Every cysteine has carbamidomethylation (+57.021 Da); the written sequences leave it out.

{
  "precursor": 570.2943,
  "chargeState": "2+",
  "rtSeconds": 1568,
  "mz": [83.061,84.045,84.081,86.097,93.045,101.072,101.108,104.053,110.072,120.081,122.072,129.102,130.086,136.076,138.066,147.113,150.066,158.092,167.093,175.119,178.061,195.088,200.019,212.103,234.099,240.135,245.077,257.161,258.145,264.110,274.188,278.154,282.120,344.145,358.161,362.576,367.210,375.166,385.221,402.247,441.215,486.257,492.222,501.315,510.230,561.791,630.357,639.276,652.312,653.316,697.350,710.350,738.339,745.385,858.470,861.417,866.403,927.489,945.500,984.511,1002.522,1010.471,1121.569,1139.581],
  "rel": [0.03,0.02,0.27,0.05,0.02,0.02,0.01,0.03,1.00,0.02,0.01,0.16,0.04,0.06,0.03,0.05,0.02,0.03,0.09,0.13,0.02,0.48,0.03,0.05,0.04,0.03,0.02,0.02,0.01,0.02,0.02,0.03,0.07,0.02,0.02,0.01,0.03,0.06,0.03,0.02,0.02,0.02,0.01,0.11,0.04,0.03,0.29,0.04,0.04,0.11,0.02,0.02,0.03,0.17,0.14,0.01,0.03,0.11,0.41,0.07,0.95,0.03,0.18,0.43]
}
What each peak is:
- 84.05: immonium E-H2O
- 86.10: immonium L/I
- 101.07: immonium Q
- 110.07: immonium H
- 158.09: y1-NH3
- 167.09: a2
- 175.12: y1
- 195.09: b2
- 245.08: int(DE)
- 257.16: y2-NH3
- 264.11: b3-H2O
- 274.19: y2
- 282.12: b3
- 344.15: int(DEV)
- 358.16: int(LDE)
- 385.22: y3-NH3
- 402.25: y3
- 492.22: b5-H2O
- 501.32: y4
- 510.23: b5
- 630.36: y5
- 639.28: b6
- 710.35: a7
- 738.34: b7
- 745.39: y6
- 858.47: y7
- 866.40: b8
- 927.49: y8-H2O
- 945.50: y8
- 984.51: y9-H2O
- 1002.52: y9
- 1139.58: p
Hits:
  HGSLDEVQVR	0.99
Molecular formula: C47H78N16O17
Monoisotopic mass: 1138.5731 Da
Precursor mass error: +0.8 ppm
Bonds covered: 9 of 9
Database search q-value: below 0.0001
Order taken from the database: none
Looks chimeric with: KEEVPNYMK [z=2] - y1 147.11, b2 258.15, y2 278.15, y3 441.22, b4 486.26, y5 652.31, b6 697.35

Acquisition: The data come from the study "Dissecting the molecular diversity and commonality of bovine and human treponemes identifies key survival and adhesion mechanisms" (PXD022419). Digestion was done with trypsin. The instrument in this experiment was Q Exactive.